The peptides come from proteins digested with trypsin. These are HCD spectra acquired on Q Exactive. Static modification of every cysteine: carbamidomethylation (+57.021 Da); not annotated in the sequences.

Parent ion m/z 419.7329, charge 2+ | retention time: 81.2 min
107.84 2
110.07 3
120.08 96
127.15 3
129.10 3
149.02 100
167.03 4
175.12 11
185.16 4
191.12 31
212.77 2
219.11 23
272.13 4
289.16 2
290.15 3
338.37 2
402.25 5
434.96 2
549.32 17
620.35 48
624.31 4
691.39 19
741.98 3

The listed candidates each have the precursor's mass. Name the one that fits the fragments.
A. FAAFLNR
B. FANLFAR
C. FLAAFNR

A
Tally of matched b and y ions: 8 for A, 4 for B and 3 for C.

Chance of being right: 99%
Peak annotations:
ion	m/z
y1	175.12
y2	289.16
y3	402.25
y4	549.32
y5	620.35
y6	691.39
b2	219.11
b3	290.15
a2	191.12
imm F	120.08